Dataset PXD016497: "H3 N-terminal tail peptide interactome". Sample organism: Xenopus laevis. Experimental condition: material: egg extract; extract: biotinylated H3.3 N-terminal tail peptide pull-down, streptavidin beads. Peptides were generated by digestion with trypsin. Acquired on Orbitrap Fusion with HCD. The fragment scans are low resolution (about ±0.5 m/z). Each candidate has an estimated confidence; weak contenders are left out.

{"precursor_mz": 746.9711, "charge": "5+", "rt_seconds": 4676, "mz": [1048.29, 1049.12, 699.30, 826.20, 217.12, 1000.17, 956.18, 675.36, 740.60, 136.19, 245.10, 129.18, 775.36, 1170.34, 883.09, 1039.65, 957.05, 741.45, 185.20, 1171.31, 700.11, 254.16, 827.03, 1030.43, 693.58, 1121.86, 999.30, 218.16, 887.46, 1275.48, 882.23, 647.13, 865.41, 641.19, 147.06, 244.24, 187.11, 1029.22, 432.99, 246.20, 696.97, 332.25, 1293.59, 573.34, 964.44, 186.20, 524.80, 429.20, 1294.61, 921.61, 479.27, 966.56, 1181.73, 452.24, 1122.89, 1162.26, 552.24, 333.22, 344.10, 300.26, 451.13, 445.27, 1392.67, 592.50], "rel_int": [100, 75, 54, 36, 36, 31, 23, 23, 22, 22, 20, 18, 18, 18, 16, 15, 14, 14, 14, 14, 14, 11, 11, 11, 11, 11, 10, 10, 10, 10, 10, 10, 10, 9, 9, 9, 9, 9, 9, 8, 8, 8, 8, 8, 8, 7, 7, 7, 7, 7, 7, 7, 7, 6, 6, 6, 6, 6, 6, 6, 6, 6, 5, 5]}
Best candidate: EGIEPGHISGAMNVPFPSFLTAEGYEKSPDEIRR, 0.99
PTMs: none | Elemental formula: C165H252N44O53S | Mass error: +2.5 ppm | Cleavages seen: 13 of 33 | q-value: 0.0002 | Observed mass: 3729.819 Da | Order taken from the database: E1-G2, P5-A11, M12-N13, P17-S18, F19-L20, A22-E23, G24-D30, E31-R34
Assigned peaks: 136.19 immonium Y, 187.11 b(2), 300.26 b(3), 429.20 b(4), 524.80 b(11)++, 573.34 y(4), 647.13 y(10)++ or b(13)++, 675.36 y(11)++, 696.97 b(14)++, 699.30 y(18)+++, 775.36 y(13)++, 826.20 y(14)++, 956.18 y(16)++, 1030.43 b(11)-H2O, 1048.29 y(18)++, 1121.86 y(19)++, 1170.34 y(20)++, 1275.48 b(13)-H2O or y(10)-NH3, 1293.59 b(13), 1294.61 b(13) isotope, 1392.67 b(14)